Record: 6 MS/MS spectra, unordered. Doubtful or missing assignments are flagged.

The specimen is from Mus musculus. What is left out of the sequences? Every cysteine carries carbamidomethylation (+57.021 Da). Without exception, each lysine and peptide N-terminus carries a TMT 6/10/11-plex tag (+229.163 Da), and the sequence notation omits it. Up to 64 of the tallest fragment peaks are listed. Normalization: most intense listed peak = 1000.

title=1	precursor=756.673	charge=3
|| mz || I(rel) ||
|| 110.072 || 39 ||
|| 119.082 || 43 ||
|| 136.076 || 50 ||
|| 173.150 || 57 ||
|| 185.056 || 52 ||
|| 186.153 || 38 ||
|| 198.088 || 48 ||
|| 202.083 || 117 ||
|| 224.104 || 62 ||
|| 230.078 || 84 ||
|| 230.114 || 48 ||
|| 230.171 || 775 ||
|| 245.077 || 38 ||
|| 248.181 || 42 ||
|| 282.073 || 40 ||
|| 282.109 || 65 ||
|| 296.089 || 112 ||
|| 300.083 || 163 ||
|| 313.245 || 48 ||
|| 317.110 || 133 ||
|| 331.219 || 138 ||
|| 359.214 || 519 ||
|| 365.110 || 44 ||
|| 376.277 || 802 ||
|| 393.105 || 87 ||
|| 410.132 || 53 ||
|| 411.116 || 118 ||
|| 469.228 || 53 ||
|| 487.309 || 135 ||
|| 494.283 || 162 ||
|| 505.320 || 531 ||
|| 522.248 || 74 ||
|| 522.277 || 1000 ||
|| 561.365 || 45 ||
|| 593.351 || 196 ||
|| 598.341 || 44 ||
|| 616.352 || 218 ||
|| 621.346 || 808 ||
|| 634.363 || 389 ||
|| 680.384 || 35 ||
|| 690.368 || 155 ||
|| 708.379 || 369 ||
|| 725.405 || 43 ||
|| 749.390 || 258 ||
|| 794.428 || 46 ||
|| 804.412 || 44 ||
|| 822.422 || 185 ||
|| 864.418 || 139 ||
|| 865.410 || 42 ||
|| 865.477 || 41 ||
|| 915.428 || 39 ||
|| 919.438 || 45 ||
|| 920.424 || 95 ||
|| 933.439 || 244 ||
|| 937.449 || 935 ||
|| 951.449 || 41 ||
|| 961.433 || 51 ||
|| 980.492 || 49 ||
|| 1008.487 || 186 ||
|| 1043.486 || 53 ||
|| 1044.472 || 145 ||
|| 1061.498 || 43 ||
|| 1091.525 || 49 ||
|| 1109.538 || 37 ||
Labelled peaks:
m/z 376.277: y1
m/z 505.320: y2
m/z 634.363: y3
m/z 749.390: y4
m/z 864.418: y5
m/z 359.214: b1
m/z 522.277: b2
m/z 621.346: b3
m/z 708.379: b4
m/z 822.422: b5
m/z 937.449: b6
m/z 1008.487: b7
m/z 1109.538: b8
m/z 487.309: y2-H2O
m/z 616.352: y3-H2O
m/z 933.439: y6-H3PO4
m/z 1061.498: y7-H3PO4
m/z 690.368: b4-H2O
m/z 804.412: b5-H2O
m/z 919.438: b6-H2O
m/z 920.424: b6-NH3
m/z 1091.525: b8-H2O
m/z 331.219: a1
m/z 494.283: a2
m/z 593.351: a3
m/z 680.384: a4
m/z 794.428: a5
m/z 980.492: a7
m/z 202.083: int. SN
m/z 230.078: int. ND
m/z 230.114: int. TQ
m/z 245.077: int. DE
m/z 317.110: int. SND
m/z 136.076: imm Y
m/z 230.171: cleaved tag
m/z 865.410: y5 iso1
Interpretation: EYVSNDATQS(+79.97)DDEEK (90%); alternatively EYVSNDAT(+79.97)QSDDEEK (10%)
These differ only in where the modification sits.
Mods: phosphorylation on S10; Elemental formula: C85[13C]8H145N20[15N]2O41P; Monoisotopic mass: 2266.9884 Da; Explained intensity: 84%; Backbone bonds with an ion: 13 of 14; Organism: Mus musculus; Neutral mass: 2266.997 Da

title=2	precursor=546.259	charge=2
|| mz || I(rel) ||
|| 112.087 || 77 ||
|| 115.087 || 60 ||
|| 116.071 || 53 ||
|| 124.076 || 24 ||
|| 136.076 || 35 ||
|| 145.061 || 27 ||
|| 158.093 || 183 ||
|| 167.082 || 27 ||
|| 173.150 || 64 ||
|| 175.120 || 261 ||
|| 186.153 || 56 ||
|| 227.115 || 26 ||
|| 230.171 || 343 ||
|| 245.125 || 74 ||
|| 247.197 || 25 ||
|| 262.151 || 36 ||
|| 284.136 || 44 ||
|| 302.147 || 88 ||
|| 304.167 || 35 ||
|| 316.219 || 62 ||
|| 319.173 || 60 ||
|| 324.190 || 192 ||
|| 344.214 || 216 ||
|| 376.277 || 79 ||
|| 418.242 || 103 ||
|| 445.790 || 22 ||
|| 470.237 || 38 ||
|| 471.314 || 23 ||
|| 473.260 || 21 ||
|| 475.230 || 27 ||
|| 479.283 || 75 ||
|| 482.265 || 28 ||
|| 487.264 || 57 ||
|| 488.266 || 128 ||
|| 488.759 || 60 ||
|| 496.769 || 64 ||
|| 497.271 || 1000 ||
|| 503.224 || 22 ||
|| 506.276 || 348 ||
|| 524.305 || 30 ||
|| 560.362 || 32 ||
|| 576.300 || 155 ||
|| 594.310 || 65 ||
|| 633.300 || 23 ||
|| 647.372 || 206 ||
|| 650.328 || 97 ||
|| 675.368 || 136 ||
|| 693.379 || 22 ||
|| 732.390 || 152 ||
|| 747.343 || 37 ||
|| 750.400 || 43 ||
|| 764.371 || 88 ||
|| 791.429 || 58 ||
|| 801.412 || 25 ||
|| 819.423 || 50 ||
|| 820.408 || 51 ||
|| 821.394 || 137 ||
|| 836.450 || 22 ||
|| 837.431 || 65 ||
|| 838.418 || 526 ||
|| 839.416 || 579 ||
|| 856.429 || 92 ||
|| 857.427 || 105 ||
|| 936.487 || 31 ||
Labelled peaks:
m/z 175.120: y1
m/z 262.151: y2
m/z 319.173: y3
m/z 418.242: y4
m/z 344.214: b1
m/z 158.093: y1-NH3
m/z 245.125: y2-NH3
m/z 302.147: y3-NH3
m/z 487.264: y5-H3PO4
m/z 650.328: y6-H3PO4
m/z 576.300: b3-H3PO4
m/z 675.368: b4-H3PO4
m/z 732.390: b5-H3PO4
m/z 819.423: b6-H3PO4
m/z 316.219: a1
m/z 479.283: a2
m/z 497.271: prec-H3PO4^2+
m/z 145.061: int. GS
m/z 112.087: imm R-NH3
m/z 136.076: imm Y
m/z 230.171: cleaved tag
Interpretation: NYS(+79.97)VGSR (99%)
Mods: phosphorylation on S3; Elemental formula: C40[13C]4H72N12[15N]O17P; Monoisotopic mass: 1090.5011 Da; Explained intensity: 47%; Backbone bonds with an ion: 5 of 6; Organism: Mus musculus; Neutral mass: 1090.503 Da

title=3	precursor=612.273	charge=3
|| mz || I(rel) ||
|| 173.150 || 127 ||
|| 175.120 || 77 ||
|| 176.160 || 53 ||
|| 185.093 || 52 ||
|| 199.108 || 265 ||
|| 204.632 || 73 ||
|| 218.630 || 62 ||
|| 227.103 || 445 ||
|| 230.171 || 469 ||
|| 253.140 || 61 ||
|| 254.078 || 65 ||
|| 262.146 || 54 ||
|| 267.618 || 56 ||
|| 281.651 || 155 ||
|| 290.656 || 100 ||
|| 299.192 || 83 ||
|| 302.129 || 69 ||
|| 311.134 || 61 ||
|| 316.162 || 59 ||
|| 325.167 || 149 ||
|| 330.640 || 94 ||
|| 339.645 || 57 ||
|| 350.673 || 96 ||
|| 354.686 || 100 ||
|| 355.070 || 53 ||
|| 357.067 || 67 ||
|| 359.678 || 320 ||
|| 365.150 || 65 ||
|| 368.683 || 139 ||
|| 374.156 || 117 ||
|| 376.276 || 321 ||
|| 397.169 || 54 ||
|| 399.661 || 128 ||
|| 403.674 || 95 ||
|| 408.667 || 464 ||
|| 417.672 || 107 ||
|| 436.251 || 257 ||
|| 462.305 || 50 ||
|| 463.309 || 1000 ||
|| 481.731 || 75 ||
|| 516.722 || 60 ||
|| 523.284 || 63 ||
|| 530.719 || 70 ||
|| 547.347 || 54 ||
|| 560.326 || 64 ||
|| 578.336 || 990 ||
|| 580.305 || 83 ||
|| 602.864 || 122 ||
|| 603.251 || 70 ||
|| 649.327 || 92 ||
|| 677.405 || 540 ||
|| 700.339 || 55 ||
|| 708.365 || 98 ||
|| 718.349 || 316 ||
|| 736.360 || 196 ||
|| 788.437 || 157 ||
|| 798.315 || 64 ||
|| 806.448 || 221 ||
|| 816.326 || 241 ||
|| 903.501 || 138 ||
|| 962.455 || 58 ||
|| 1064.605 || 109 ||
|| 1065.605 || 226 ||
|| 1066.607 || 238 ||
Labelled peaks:
m/z 376.276: y1
m/z 463.309: y2
m/z 578.336: y3
m/z 677.405: y4
m/z 806.448: y5
m/z 903.501: y6
m/z 397.169: b1
m/z 267.618: b2^2+
m/z 311.134: b3^2+
m/z 339.645: b4^2+
m/z 560.326: y3-H2O
m/z 788.437: y5-H2O
m/z 436.251: b2-H3PO4
m/z 218.630: b2-H3PO4^2+
m/z 523.284: b3-H3PO4
m/z 603.251: b3-H2O
m/z 262.146: b3-H3PO4^2+
m/z 302.129: b3-H2O^2+
m/z 580.305: b4-H3PO4
m/z 290.656: b4-H3PO4^2+
m/z 330.640: b4-H2O^2+
m/z 374.156: b5-H3PO4^2+
m/z 417.672: b6-H3PO4^2+
m/z 530.719: b8-H3PO4^2+
m/z 185.093: int. SP
m/z 199.108: int. PE-CO
m/z 227.103: int. PE
m/z 230.171: cleaved tag
Interpretation: S(+79.97)HSGS(+79.97)SPEVDSK (65%); alternatively S(+79.97)HSGSS(+79.97)PEVDSK (30%)
These differ only in where the modification sits.
Organism: Mus musculus; Neutral mass: 1833.797 Da

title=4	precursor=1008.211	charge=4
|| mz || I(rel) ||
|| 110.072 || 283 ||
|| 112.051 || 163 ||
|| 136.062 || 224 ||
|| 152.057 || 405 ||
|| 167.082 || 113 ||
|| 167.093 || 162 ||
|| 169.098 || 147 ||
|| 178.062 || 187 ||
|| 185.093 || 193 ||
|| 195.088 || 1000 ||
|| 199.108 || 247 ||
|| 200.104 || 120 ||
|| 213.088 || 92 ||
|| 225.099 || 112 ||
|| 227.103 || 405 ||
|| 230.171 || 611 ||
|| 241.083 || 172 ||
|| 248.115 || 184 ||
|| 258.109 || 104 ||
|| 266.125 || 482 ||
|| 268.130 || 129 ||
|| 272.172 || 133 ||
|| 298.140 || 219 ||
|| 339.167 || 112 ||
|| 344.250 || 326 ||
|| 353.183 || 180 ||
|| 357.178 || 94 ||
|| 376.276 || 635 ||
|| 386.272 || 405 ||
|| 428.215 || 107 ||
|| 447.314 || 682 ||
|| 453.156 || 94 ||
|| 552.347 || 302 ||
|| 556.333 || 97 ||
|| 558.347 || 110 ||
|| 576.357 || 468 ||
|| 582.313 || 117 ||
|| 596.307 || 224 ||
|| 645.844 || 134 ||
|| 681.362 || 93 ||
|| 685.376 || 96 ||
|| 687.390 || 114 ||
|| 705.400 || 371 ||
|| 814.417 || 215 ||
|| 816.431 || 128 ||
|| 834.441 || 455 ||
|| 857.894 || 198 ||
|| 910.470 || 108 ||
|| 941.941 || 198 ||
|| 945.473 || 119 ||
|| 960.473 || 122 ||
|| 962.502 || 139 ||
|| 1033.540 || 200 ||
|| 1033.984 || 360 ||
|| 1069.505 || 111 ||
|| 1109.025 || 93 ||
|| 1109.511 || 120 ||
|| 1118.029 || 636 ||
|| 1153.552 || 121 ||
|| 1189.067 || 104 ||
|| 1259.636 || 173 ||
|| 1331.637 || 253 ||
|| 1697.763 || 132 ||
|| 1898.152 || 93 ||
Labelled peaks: no assignments
Interpretation: unassigned
Neutral mass: 4028.815 Da

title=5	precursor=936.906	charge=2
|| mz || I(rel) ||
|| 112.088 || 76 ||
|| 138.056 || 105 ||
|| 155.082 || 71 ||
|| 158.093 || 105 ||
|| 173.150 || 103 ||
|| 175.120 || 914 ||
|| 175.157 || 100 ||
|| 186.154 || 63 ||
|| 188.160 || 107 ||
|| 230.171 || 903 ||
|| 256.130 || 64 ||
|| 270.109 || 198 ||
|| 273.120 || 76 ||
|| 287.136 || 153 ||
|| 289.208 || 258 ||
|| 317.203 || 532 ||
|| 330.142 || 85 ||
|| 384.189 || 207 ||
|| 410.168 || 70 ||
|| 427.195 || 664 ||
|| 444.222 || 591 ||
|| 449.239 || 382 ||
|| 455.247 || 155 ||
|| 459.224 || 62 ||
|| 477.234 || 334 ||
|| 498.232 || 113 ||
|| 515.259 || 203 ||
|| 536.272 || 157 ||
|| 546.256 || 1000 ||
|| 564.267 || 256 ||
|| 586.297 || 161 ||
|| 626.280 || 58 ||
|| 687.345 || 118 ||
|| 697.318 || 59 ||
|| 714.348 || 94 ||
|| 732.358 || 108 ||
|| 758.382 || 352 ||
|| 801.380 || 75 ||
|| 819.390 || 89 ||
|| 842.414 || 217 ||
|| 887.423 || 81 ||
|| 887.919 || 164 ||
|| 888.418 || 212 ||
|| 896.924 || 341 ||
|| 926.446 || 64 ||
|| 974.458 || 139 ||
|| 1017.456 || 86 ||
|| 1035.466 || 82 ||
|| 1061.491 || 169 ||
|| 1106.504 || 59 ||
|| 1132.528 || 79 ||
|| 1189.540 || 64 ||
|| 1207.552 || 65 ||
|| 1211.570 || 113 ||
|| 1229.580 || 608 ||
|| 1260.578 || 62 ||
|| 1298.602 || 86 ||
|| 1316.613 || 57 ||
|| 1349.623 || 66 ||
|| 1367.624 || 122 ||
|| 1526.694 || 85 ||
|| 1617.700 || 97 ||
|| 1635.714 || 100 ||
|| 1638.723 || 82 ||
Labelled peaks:
m/z 175.120: y1
m/z 444.222: y4
m/z 515.259: y5
m/z 586.297: y6
m/z 687.345: y7
m/z 758.382: y8
m/z 887.423: y9
m/z 974.458: y10
m/z 1061.491: y11
m/z 1132.528: y12
m/z 1229.580: y13
m/z 317.203: b1
m/z 477.234: b2
m/z 158.093: y1-NH3
m/z 273.120: y2-NH3
m/z 330.142: y3-NH3
m/z 427.195: y4-NH3
m/z 498.232: y5-NH3
m/z 1211.570: y13-H2O
m/z 1298.602: y14-H3PO4
m/z 459.224: b2-H2O
m/z 546.256: b3-H3PO4
m/z 714.348: b5-H3PO4
m/z 801.380: b6-H3PO4
m/z 888.418: b7-H3PO4
m/z 1017.456: b8-H3PO4
m/z 1189.540: b10-H3PO4
m/z 1260.578: b11-H3PO4
m/z 289.208: a1
m/z 449.239: a2
m/z 887.919: prec-H3PO4^2+
m/z 155.082: int. PG
m/z 256.130: int. PAS
m/z 270.109: int. PGD
m/z 112.088: imm R-NH3
m/z 230.171: cleaved tag
Interpretation: SCS(+79.97)PASSEATAAPGDR (98%)
Mods: phosphorylation on S3; Elemental formula: C68[13C]4H119N21[15N]O32PS; Monoisotopic mass: 1871.7924 Da; Explained intensity: 74%; Backbone bonds with an ion: 13 of 15; Organism: Mus musculus; Neutral mass: 1871.797 Da

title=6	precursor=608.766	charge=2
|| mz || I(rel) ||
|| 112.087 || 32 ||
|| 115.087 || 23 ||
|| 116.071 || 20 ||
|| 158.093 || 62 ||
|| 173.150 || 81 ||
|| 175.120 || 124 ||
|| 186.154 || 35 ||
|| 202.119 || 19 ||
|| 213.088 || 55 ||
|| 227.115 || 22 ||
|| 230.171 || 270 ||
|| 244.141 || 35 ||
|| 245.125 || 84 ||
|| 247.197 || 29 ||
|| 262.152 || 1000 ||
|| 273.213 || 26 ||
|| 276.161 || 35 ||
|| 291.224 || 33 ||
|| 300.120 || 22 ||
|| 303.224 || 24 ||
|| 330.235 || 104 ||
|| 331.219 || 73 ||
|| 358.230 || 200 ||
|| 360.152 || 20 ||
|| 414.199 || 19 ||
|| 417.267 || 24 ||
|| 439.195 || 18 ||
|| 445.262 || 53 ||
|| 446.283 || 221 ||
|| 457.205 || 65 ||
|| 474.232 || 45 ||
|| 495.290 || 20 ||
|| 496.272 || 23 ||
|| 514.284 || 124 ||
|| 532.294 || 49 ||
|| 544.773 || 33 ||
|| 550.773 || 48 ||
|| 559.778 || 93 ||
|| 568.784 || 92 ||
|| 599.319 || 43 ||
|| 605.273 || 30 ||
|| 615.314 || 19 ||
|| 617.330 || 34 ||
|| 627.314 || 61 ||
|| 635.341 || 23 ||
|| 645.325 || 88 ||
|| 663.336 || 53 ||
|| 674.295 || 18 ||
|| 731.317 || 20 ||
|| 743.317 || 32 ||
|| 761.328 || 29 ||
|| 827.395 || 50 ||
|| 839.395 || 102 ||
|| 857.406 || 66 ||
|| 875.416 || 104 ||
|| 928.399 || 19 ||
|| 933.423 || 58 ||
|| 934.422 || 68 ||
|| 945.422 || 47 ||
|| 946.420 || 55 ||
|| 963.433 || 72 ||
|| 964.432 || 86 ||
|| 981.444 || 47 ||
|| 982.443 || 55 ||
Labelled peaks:
m/z 175.120: y1
m/z 262.152: y2
m/z 474.232: y4
m/z 605.273: y5
m/z 358.230: b1
m/z 445.262: b2
m/z 158.093: y1-NH3
m/z 244.141: y2-H2O
m/z 245.125: y2-NH3
m/z 360.152: y3-NH3
m/z 457.205: y4-NH3
m/z 674.295: y6-H3PO4
m/z 761.328: y7-H3PO4
m/z 514.284: b3-H3PO4
m/z 645.325: b4-H3PO4
m/z 857.406: b6-H3PO4
m/z 330.235: a1
m/z 417.267: a2
m/z 559.778: prec-H3PO4^2+
m/z 213.088: int. PD
m/z 300.120: int. PDS
m/z 112.087: imm R-NH3
m/z 230.171: cleaved tag
Interpretation: QSS(+79.97)MPDSR (98%)
Mods: phosphorylation on S3; Elemental formula: C42[13C]4H79N13[15N]O20PS; Monoisotopic mass: 1215.5158 Da; Explained intensity: 57%; Backbone bonds with an ion: 6 of 7; Organism: Mus musculus; Neutral mass: 1215.517 Da